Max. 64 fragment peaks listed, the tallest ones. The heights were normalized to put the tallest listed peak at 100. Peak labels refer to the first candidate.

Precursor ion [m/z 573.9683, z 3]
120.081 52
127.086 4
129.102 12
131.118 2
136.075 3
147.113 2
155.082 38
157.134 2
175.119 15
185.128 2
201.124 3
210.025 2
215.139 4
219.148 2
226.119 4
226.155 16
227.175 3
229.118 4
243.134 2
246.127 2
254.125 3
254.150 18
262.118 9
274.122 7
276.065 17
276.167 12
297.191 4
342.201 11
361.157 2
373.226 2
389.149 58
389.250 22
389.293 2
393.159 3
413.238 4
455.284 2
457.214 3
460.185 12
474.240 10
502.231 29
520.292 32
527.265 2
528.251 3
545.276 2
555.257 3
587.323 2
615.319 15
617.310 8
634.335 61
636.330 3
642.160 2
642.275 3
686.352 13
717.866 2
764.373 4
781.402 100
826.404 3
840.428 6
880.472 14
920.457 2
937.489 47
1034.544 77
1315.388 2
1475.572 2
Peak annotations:
immonium F: 120.081
int. PG-CO: 127.086
int. PG: 155.082
int. IA-CO: 157.134
y_1: 175.119
int. IA: 185.128
int. DL-CO: 201.124
int. LT: 215.139
int. APG: 226.119
int. LI: 227.175
int. DL: 229.118
a_2: 246.127
int. PGV: 254.150
int. FN: 262.118
b_2: 274.122
int. C[+57.0215]D: 276.065
y_2: 276.167
int. DLI: 342.201
a_3: 361.157
b_3: 389.149
y_3: 389.250
int. FNM: 393.159
int. DLIA: 413.238
a_4: 474.240
b_4: 502.231
y_4: 520.292
a_5: 587.323
b_5: 615.319
y_5-NH3: 617.310
y_5: 634.335
b_6: 686.352
y_6-NH3: 764.373
y_6: 781.402
b_8: 840.428
y_7: 880.472
y_8-NH3: 920.457
y_8: 937.489
y_9: 1034.544
Candidates:
1) IC[+57.0215]DLIAPGVFNMLTR (0.99)
PTMs: carbamidomethylation on C2
Precursor error: -1.0 ppm
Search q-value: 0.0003
Protein match: Serpin domain-containing protein (NEMVEDRAFT_v1g122048, A7SKW7)
Position in protein: 137-151
Measured neutral mass: 1718.883 Da
Order not fixed by the main ion series: I1-C2

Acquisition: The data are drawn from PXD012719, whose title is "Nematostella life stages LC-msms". Sample from Nematostella vectensis. The protease used was trypsin. Acquisition instrument: Q Exactive. Charge deconvolution was applied to those fragments whose charge was readable.